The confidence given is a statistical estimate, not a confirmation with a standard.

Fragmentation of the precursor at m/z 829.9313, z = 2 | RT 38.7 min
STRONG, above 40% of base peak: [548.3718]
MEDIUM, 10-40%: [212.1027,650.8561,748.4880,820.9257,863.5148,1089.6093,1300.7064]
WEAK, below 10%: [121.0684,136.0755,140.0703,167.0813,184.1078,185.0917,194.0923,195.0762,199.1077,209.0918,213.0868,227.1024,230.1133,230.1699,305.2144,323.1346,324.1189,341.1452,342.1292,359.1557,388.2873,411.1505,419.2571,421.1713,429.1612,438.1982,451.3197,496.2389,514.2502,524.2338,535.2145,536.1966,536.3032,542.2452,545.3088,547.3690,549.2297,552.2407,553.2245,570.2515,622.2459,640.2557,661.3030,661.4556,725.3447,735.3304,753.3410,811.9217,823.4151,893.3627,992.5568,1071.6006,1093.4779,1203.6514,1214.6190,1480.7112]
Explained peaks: 451.3197 is y1; 548.3718 is y2; 661.4556 is y3; 748.4880 is y4; 863.5148 is y5; 992.5568 is y6; 1089.6093 is y7; 545.3088 is y7 2+; 1203.6514 is y8; 1300.7064 is y9; 650.8561 is y9 2+; 230.1133 is b2; 359.1557 is b3; 570.2515 is b5; 1071.6006 is y7-H2O; 536.3032 is y7-H2O 2+; 212.1027 is b2-H2O; 213.0868 is b2-NH3; 341.1452 is b3-H2O; 342.1292 is b3-NH3; 438.1982 is b4-H2O; 552.2407 is b5-H2O; 553.2245 is b5-NH3; 893.3627 is b8-H2O; 1093.4779 is b10-H2O; 820.9257 is p-H2O 2+; 199.1077 is internal-EP-CO; 209.0918 is internal-EP-H2O; 227.1024 is internal-EP; 429.1612 is internal-PEDS; 542.2452 is internal-PEDSL; 640.2557 is internal-PNPEDS; 305.2144 is intact tag
Best candidate: QTEPNPEDSLPK(+304.21)
Certainty: firm, 99%
Also possible: nothing close
Modified residues: a TMTpro tag on K12 | Precursor mass error: -0.2 ppm | Intensity explained: 81% | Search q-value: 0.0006 | From protein: Protein VAC14 homolog (Vac14, Q80WQ2) | Location: 349-360 | Taxon: Mus musculus | Neutral mass: 1657.848 Da | Order not fixed by the main ion series: Q1-T2

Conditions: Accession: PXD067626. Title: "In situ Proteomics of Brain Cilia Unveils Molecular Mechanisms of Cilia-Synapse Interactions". organism=Mus musculus. Sample details: extract: streptavidin-enriched biotinylated proteins; fraction: fraction 1. Peptides were generated by digestion with trypsin. Spectra were acquired by HCD fragmentation.